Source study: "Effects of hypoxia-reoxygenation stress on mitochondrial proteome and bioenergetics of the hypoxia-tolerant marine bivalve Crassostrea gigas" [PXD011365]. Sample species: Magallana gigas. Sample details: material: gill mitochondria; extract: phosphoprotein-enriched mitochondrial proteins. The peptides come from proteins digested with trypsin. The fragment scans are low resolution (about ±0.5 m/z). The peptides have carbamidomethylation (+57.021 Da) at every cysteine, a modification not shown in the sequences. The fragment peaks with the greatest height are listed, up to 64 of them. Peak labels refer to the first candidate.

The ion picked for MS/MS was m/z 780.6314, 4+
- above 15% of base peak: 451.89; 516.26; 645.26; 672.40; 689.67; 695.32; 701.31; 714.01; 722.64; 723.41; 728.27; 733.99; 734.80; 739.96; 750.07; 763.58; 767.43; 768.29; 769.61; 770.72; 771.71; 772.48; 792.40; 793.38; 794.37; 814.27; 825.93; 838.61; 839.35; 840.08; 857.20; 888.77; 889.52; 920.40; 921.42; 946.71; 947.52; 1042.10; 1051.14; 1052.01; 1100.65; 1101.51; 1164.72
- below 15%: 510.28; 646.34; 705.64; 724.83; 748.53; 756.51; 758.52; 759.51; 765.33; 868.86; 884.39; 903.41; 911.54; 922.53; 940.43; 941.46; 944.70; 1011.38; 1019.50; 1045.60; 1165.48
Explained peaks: y14 2+ (838.61) | b20 2+ (1051.14) | y6 (792.40) | y7 (920.40) | b15 2+ (771.71) | b21 2+ (1100.65) | b20 3+ (701.31) | y5 (645.26) | y20 3+ (769.61) | b14 2+ (722.64) | b23 3+ (825.93) | b8 (814.27) | y4 (516.26) | y7 isotope (921.42) | y16 2+ (946.71) | b22 2+ (1164.72) | b13 2+ (672.40) | b20-H2O 2+ (1042.10) | y17 2+ (1011.38) | y5 isotope (646.34) | y8 2+ (510.28) | y8 (1019.50) | y7-NH3 (903.41)
Suggested sequence: LKEGAEGEPTSEDTPSKESQVQFEDLLR
Certainty: 90%
Other contenders: none found
PTMs: none
Elemental formula: C132H211N35O52
Calculated mass: 3118.4942 Da
Intensity explained: 51%
Bonds covered: 11 of 27
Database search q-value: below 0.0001
Precursor neutral mass: 3118.496 Da
Order taken from the database: L1-E8, P9-S11, S16-Q20, D25-R28